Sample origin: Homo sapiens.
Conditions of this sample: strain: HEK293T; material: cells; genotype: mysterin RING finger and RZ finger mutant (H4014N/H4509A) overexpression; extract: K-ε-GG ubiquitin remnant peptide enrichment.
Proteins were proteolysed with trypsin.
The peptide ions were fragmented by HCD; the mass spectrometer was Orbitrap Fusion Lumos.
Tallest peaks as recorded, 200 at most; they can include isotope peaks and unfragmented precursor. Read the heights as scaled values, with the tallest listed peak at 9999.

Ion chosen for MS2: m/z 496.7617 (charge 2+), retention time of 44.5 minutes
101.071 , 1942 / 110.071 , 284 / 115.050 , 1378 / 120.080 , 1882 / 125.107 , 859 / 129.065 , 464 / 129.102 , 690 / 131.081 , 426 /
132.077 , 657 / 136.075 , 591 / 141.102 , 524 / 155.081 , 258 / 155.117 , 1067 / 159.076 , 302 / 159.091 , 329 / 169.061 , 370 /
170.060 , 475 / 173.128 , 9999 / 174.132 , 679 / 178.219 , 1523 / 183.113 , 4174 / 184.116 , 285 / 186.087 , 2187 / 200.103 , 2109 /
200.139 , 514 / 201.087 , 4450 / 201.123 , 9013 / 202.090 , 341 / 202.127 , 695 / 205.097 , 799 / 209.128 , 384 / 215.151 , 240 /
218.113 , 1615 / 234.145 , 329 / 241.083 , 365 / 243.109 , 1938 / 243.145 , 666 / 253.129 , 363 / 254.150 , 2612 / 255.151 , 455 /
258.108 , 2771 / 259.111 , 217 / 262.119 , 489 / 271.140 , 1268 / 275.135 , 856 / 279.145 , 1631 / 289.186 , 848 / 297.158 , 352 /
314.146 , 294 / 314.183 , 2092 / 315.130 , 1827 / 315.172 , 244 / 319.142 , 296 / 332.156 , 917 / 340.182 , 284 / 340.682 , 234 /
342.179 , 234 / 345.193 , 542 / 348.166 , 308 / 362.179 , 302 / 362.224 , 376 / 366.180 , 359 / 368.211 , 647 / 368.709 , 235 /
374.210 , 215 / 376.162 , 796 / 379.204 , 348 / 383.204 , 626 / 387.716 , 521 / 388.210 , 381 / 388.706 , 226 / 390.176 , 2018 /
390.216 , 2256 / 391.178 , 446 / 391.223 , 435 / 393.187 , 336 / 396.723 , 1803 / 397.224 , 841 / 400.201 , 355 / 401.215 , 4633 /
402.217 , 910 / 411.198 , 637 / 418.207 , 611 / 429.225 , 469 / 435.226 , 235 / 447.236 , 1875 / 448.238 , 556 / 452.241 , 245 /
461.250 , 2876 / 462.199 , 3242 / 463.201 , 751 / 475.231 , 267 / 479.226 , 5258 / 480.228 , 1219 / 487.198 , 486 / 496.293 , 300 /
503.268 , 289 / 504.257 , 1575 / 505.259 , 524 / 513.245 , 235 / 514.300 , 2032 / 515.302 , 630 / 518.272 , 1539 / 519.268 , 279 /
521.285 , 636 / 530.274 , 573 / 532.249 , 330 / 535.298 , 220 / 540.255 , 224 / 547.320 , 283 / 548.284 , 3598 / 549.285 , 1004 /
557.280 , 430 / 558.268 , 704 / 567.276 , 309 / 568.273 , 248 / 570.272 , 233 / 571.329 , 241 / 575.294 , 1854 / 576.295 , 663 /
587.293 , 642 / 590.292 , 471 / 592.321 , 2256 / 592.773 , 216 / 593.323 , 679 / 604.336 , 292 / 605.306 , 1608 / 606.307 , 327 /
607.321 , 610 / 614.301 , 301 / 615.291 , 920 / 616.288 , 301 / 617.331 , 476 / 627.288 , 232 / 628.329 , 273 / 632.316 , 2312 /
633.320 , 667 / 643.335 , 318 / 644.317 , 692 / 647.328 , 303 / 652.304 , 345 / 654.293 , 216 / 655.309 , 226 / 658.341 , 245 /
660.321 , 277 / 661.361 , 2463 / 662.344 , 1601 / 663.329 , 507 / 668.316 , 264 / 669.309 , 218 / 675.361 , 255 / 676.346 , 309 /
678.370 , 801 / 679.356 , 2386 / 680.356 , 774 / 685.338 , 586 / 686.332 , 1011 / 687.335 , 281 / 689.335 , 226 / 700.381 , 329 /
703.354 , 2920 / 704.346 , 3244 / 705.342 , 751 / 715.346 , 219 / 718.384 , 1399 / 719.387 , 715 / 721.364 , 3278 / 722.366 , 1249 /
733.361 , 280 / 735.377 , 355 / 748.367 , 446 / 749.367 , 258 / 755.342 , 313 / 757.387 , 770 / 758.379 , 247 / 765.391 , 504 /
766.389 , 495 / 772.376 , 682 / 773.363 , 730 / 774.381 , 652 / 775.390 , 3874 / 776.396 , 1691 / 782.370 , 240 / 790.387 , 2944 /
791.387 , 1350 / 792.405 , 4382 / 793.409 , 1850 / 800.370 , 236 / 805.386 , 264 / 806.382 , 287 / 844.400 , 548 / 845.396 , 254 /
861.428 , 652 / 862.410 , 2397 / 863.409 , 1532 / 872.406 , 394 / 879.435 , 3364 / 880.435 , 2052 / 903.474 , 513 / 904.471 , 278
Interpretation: LSAK(gg)FGGQA
Probability correct: 0.99
Precursor error: +0.2 ppm
Share of listed intensity explained: 61%
Bond coverage: 8 of 8
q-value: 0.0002
Measured neutral mass: 991.509 Da
Order not shown by the fragments: none
Identified fragments: y2+ (218.113); y3+ (275.135); y4+ (332.156); y5+ (479.226); y6+ (721.364); y7+ (792.405); y8+ (879.435); b2+ (201.123); b4+ (514.300); b5+ (661.361); b6+ (718.384); b7++ (388.210); b8+ (903.474); b8++ (452.241); y2-H2O+ (200.103); y2-NH3+ (201.087); y3-NH3+ (258.108); y4-H2O+ (314.146); y4-NH3+ (315.130); y5-NH3+ (462.199); y6-NH3+ (704.346); y8-H2O+ (861.428); y8-NH3+ (862.410); b2-H2O+ (183.113); b3-H2O+ (254.150); b6-H2O+ (700.381); b7-NH3+ (758.379); b7-H2O++ (379.204); a2+ (173.128); int. GG (115.050); int. SA-CO (131.081); int. SA (159.076); int. GQ (186.087); int. FG (205.097); int. GGQ (243.109); int. FGG (262.119); int. AK(gg) (314.183); int. SAK(gg)-H2O (383.204); int. FGGQ (390.176); int. K(gg)F (390.216); int. SAK(gg) (401.215); int. K(gg)FG (447.236); int. AK(gg)F (461.250); int. K(gg)FGG (504.257); int. AK(gg)FG (518.272); int. SAK(gg)F (548.284); immonium Q (101.071); immonium F (120.080); a2+ M+1 (174.132); b2-H2O+ M+1 (184.116); y2-NH3+ M+1 (202.090); b2+ M+1 (202.127); b3-H2O+ M+1 (255.151); y3-NH3+ M+1 (259.111); int. FGGQ M+1 (391.178); int. K(gg)F M+1 (391.223); int. SAK(gg) M+1 (402.217); int. K(gg)FG M+1 (448.238); y5-NH3+ M+1 (463.201); y5+ M+1 (480.228); int. K(gg)FGG M+1 (505.259); b4+ M+1 (515.302); int. SAK(gg)F M+1 (549.285); b6+ M+1 (719.387); y6+ M+1 (722.366); y7+ M+1 (793.409); y8-NH3+ M+1 (863.409); y8+ M+1 (880.435); b8+ M+1 (904.471)